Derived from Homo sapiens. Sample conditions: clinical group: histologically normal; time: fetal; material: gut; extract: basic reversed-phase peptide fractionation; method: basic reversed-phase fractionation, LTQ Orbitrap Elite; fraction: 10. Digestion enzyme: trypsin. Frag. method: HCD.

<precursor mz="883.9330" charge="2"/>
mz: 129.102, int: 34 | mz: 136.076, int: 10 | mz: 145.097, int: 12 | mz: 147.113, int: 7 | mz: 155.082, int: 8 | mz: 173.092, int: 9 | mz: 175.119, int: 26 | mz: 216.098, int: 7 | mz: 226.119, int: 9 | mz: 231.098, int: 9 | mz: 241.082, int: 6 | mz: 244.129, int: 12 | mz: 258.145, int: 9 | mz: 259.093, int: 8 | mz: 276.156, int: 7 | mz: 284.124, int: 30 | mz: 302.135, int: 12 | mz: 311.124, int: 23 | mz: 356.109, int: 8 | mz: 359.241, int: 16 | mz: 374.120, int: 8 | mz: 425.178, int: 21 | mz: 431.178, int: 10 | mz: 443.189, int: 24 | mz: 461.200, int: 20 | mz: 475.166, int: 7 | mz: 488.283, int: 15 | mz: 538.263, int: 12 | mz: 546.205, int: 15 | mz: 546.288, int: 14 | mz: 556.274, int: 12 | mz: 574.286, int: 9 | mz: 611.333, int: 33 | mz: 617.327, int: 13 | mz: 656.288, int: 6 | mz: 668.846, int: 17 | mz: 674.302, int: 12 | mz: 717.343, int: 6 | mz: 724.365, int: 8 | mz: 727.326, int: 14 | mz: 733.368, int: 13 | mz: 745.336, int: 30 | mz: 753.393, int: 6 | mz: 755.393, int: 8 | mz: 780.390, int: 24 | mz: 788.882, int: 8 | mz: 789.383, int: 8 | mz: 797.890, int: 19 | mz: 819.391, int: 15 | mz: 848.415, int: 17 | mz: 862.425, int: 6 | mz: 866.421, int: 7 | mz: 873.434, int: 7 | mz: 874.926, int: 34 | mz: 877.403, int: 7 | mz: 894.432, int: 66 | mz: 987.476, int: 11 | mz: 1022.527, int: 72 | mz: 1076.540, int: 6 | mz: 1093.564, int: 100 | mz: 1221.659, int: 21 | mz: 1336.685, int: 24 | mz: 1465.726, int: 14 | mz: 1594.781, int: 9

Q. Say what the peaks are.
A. 1093.564 y(9), 1022.527 y(8), 894.432 y(7), 874.926 p-18^2, 611.333 y(10)^2, 284.124 b(3)-18, 745.336 b(7), 175.119 y(1), 780.390 y(6), 1336.685 y(11), 1221.659 y(10), 797.890 y(13)^2, 668.846 y(11)^2, 848.415 y(14)^2, 359.241 y(3), 488.283 y(4), 546.205 b(5), 727.326 b(7)-18, 1465.726 y(12), 617.327 y(5), 733.368 y(12)^2, 302.135 b(3), 674.302 b(6), 145.097 a(2), 244.129 internal DK, 987.476 b(9), 136.076 immonium Y, 431.178 b(4), 173.092 b(2), 1594.781 y(13), 231.098 internal TE, 789.383 y(13)-17^2, 155.082 b(2)-18, 356.109 internal EED-18, 374.120 internal EED, 724.365 y(12)-18^2, 259.093 internal EE, 788.882 y(13)-18^2, 877.403 y(7)-17, 475.166 internal TEED, 873.434 b(8), 241.082 internal EE-18, 1076.540 y(9)-17, 656.288 b(6)-18, 717.343 a(7)

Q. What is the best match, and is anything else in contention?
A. ATEEDKAKNYEEALR, probability 0.99